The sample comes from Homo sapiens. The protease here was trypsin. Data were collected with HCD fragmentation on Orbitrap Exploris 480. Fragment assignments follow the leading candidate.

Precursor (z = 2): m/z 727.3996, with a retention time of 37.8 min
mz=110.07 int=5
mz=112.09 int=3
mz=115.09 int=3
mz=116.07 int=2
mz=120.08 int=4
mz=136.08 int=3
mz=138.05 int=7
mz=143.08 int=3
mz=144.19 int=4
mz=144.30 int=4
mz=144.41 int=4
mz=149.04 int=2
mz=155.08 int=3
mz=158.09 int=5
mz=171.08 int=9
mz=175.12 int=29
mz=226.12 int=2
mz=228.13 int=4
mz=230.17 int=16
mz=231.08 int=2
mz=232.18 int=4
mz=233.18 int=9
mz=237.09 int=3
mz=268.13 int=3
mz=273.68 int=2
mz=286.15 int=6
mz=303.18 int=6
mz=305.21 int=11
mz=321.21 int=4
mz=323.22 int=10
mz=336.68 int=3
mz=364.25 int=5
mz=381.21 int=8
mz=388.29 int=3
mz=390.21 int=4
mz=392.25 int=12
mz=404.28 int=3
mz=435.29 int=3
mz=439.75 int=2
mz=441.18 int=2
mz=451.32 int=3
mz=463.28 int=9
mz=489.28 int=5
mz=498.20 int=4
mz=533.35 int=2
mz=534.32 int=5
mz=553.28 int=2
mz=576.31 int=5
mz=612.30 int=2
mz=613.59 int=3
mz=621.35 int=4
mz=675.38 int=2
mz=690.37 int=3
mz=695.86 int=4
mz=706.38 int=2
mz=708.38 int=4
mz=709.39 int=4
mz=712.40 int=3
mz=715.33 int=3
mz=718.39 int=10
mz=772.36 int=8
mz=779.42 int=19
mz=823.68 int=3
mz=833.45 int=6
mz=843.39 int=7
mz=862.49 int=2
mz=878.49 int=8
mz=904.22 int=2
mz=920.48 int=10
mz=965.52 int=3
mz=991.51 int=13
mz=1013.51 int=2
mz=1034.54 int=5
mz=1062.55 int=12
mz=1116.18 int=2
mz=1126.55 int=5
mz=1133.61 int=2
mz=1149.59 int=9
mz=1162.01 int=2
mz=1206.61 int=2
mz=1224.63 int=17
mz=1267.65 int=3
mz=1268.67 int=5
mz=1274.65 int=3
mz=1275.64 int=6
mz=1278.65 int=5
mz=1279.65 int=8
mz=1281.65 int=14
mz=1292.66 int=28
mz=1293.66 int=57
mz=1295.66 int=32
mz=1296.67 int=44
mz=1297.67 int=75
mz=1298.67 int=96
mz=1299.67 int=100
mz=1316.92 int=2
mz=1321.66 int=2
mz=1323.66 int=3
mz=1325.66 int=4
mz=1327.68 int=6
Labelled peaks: y1 (175.12), y3 (303.18), y5 (489.28), y6 (576.31), y7 (675.38), y9 (833.45), y10 (920.48), y11 (991.51), y12 (1062.55), b1 (392.25), b2 (463.28), b3 (534.32), b4 (621.35), b5 (708.38), b6 (779.42), b7 (878.49), b8 (965.52), y1-17 (158.09), y3-17 (286.15), b5-18 (690.37), b9-18 (1034.54), b10-18 (1133.61), a1 (364.25), a2 (435.29), prec-18^2 (718.39), internal-VGA (228.13), immonium R-17 (112.09), tag ion (305.21)
Proposed peptide: (tmtpro)-SAASSAVSSVGAR
Posterior probability: 99%
Modifications: a TMTpro tag on the N-terminus
Mass error: -0.7 ppm
Explained intensity: 22%
Bond coverage: 10 of 12
Protein: Polycystin-2 (PKD2, Q13563)
Location: 125-137
Residues whose order the peaks leave open: S9-V10, G11-A12